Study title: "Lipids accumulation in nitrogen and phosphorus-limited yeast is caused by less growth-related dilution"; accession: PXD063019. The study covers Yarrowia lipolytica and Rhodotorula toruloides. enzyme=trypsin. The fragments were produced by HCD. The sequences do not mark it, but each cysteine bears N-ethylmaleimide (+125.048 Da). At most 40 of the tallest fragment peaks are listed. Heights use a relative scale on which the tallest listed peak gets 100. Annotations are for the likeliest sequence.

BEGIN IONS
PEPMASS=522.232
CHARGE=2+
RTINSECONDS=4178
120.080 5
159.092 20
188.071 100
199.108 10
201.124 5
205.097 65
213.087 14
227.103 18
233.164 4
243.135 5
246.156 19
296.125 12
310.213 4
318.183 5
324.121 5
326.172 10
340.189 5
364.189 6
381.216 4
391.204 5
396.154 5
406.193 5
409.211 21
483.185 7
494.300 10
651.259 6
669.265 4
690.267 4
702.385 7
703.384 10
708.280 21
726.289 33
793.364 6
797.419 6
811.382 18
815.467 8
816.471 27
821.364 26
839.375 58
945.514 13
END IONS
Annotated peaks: 205.097 (y1) | 318.183 (y2) | 396.154 (b3) | 483.185 (b4) | 669.265 (b5) | 726.289 (b6) | 839.375 (b7) | 651.259 (b5-H2O) | 708.280 (b6-H2O) | 821.364 (b7-H2O) | 811.382 (a7) | 159.092 (immonium W)
Best hit: EEHSWGLW, 0.99
PTMs: none
Calculated mass: 1042.4508 Da
Bonds covered: 5 of 7
Precursor neutral mass: 1042.449 Da
Peptide ends: one end was not made by the enzyme
Order taken from the database: E1-H3